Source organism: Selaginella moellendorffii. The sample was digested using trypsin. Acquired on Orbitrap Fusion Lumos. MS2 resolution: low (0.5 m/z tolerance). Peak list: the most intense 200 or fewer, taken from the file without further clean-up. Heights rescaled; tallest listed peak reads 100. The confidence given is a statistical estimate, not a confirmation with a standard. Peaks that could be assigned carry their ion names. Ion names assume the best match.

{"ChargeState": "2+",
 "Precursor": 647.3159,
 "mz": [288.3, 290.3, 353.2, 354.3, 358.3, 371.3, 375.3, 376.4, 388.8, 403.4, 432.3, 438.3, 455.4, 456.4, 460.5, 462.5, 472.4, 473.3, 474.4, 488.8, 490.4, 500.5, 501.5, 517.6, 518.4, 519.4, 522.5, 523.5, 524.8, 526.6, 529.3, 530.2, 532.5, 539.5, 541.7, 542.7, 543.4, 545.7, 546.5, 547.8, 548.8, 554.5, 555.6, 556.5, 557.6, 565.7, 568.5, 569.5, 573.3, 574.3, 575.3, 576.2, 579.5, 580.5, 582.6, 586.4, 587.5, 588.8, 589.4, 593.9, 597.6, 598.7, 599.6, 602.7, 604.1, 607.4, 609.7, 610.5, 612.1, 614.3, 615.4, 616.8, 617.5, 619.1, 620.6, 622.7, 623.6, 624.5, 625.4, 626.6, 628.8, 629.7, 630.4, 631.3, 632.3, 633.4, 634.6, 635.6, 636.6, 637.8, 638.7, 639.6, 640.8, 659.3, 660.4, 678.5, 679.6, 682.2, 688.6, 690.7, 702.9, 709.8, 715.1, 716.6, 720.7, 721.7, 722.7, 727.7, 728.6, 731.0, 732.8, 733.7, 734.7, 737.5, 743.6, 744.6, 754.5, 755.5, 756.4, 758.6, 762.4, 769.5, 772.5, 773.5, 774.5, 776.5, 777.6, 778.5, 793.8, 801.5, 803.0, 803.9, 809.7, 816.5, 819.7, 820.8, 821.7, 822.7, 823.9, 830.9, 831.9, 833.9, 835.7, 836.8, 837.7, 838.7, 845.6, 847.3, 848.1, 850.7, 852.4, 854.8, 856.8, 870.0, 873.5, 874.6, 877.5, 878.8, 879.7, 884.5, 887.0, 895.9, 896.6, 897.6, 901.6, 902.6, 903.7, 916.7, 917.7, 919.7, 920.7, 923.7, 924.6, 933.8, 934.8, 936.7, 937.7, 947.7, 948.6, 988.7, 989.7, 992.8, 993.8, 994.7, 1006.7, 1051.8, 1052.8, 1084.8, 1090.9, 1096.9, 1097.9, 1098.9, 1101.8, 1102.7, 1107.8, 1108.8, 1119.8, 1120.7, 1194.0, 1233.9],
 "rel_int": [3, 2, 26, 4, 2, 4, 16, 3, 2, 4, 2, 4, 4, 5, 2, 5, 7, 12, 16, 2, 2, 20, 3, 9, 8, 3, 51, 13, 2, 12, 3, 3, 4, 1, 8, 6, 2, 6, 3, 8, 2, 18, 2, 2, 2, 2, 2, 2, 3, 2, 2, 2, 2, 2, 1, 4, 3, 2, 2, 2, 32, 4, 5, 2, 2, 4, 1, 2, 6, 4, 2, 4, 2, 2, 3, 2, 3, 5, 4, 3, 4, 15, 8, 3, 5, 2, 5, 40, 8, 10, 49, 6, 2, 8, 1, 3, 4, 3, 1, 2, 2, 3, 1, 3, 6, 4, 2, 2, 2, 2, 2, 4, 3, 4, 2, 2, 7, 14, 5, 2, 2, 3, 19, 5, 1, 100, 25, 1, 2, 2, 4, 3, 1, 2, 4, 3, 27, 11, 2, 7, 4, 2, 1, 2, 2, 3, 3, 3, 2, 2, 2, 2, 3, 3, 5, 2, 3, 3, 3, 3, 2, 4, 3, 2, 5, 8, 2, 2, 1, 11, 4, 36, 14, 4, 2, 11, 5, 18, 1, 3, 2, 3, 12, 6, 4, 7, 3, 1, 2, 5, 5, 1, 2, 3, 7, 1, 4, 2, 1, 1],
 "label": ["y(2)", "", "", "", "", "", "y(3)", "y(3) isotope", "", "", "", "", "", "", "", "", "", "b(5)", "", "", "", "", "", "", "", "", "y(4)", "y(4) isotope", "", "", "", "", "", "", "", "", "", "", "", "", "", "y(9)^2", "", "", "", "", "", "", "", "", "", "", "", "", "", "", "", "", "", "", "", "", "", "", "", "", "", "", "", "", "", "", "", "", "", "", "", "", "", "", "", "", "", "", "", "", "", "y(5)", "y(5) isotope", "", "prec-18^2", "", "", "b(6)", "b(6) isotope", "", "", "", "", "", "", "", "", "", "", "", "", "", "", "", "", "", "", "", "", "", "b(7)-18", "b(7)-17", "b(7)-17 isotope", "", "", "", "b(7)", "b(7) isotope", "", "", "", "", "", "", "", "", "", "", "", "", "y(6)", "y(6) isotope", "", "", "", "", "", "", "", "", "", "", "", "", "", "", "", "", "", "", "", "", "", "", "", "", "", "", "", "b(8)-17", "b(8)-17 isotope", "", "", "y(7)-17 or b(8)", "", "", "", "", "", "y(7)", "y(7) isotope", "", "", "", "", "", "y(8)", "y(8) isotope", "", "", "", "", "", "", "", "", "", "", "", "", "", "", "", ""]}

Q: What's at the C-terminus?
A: Arginine, symbol R.

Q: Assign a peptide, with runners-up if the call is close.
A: ADNGDWIFSLR
Posterior probability: 99%

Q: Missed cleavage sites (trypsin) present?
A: It has none.